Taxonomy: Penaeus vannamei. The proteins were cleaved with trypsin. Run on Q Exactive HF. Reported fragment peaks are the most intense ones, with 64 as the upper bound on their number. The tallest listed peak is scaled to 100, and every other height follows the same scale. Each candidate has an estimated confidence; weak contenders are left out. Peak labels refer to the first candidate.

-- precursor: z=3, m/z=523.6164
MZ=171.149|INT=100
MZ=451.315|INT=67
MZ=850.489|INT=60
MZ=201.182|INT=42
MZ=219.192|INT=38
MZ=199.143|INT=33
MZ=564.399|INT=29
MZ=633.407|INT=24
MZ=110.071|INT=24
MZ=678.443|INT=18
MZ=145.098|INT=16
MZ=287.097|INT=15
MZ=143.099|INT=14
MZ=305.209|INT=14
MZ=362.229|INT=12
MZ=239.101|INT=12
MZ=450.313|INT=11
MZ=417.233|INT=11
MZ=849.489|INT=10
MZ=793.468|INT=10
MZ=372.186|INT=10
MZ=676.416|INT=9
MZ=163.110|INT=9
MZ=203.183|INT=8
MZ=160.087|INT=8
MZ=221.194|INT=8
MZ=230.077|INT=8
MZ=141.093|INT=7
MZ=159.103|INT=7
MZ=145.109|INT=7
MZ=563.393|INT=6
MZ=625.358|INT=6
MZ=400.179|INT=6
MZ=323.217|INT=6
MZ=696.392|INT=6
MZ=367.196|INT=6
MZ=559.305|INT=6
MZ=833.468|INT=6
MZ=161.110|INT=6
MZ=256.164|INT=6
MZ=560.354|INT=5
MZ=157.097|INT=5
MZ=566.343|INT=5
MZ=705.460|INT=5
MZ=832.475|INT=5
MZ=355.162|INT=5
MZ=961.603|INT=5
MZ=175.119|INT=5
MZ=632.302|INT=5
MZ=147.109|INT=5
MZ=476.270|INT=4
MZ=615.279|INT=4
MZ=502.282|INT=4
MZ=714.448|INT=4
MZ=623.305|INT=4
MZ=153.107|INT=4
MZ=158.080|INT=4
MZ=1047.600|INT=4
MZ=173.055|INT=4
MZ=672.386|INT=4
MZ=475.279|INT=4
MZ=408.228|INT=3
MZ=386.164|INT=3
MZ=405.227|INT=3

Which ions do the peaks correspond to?
y1 = 451.315, imm(H) = 110.071, intact tag = 305.209, b1 = 362.229, y5(2+) = 417.233, y3 = 625.358, y4 = 696.392, b3-CH4SO = 559.305, b2 = 476.270, precursor-CH4SO(3+) = 502.282, b3 = 623.305, b4-CH4SO = 672.386

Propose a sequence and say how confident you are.
[iTRAQ8plex]-GNM[Oxidation]IHACAK[iTRAQ8plex]
Match probability: 99%

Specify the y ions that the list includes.
y1, y3, y4 and y5.